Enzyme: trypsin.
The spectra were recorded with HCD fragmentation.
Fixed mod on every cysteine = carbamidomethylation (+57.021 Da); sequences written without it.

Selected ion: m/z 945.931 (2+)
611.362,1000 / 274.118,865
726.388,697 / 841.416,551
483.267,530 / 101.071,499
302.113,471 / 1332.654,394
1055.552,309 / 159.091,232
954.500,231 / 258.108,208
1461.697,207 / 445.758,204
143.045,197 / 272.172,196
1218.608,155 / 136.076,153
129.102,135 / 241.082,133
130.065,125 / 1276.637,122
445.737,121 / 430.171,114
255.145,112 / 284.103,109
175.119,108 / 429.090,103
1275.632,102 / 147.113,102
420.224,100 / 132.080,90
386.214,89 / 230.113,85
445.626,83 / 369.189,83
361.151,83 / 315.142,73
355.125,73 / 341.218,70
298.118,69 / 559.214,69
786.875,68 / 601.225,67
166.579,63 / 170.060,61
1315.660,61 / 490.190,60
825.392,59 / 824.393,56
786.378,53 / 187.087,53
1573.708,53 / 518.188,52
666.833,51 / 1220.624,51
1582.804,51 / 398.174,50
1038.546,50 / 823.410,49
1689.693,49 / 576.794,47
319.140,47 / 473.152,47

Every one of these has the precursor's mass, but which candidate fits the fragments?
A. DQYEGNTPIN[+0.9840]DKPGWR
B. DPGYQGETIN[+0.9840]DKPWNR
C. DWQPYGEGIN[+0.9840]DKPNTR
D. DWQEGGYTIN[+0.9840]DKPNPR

D: DWQEGGYTIN[+0.9840]DKPNPR. Matching the b and y ions to the spectrum gives 2 for A, 1 for B, 4 for C and 17 for D.

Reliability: confident, 99%
Assignments: 101.071 = imm Q, 136.076 = imm Y, 159.091 = imm W, 175.119 = y1, 230.113 = QE-CO internal, 255.145 = y2-NH3, 258.108 = QE internal, 272.172 = y2, 274.118 = a2, 284.103 = b2-H2O, 302.113 = b2, 315.142 = WQ internal, 369.189 = y3-NH3, 386.214 = y3, 430.171 = b3, 483.267 = y4, 559.214 = b4, 611.362 = y5, 666.833 = y12^2, 726.388 = y6, 786.378 = y14-H2O^2, 786.875 = y14-NH3^2, 823.410 = y7-H2O, 824.393 = y7-NH3, 825.392 = y7-NH3 M+1, 841.416 = y7, 954.500 = y8, 1055.552 = y9, 1218.608 = y10, 1275.632 = y11, 1276.637 = y11 M+1, 1332.654 = y12, 1461.697 = y13